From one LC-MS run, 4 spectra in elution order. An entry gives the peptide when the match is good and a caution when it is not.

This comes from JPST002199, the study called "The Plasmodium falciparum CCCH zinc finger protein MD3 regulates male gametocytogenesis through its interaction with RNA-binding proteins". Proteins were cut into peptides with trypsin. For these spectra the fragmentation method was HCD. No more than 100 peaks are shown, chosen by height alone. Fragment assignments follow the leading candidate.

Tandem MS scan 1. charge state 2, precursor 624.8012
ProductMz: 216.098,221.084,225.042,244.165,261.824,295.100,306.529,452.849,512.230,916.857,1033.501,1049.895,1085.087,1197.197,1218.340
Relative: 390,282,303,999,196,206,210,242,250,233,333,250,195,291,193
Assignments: {"244.165": "y2", "1033.501": "y9", "216.098": "b2"}
Top candidate: SQGNNNYNIPK (tentative, 60%); other (tentative, 40%)
Neutral mass: 1247.588 Da

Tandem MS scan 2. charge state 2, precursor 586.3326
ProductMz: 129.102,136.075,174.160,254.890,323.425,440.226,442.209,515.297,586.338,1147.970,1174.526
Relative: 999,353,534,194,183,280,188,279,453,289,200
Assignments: {"515.297": "y4"}
Top candidate: KTWAAVPKDR (tentative, 60%); other (tentative, 40%)
Neutral mass: 1170.651 Da

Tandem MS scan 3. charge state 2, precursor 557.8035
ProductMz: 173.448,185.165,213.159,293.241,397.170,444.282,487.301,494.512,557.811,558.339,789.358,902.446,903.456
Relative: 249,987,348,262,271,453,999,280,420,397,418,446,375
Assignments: {"444.282": "y4", "789.358": "y7", "902.446": "y8", "213.159": "b2", "185.165": "a2", "903.456": "y8+i"}
Top candidate: VLIDDDPLSK (fairly confident, 90%)
Elemental formula: C49H83N11O18
Calculated mass: 1113.5918 Da
Neutral mass: 1113.592 Da

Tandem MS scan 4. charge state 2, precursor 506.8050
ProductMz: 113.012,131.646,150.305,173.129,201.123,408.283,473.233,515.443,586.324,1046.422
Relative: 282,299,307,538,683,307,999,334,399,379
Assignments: {"473.233": "y4", "586.324": "y5", "201.123": "b2", "173.129": "a2"}
Top candidate: SLLLIPNDK (fairly confident, 90%)
Elemental formula: C46H81N11O14
Calculated mass: 1011.5964 Da
Neutral mass: 1011.595 Da